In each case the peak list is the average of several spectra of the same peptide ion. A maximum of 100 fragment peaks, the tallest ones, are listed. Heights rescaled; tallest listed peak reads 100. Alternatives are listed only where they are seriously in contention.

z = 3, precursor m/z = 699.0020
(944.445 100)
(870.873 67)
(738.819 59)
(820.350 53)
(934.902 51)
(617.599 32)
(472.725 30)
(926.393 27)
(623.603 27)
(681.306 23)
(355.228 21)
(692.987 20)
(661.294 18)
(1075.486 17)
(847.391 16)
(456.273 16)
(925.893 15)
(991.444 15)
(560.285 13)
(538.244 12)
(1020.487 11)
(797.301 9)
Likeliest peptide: ILQTYN[Deamidated]GTQMPGTEHTFR
Confidence: 0.98
Not ruled out: none
Modifications: deamidation on N6
Calculated mass: 2093.9840 Da
Matched intensity: 94%
Order taken from the database: G7-Q9, G12-E14, H15-R18
Peak labels: y4 560.29, y7 847.39, y8 944.45, y8^2 472.73, y9 1075.49, y9^2 538.24, y12^2 681.31, y13^2 738.82, y14^2 820.35, y15^2 870.87, y16^2 934.90, y16^3 623.60, y17^2 991.44, y17^3 661.29, b3 355.23, b4 456.27, b9 1020.49, y16-H2O^2 925.89, y16-NH3^2 926.39, precursor-H2O^3 692.99

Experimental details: The sample originates from Zea mays. Acquired with CID fragmentation.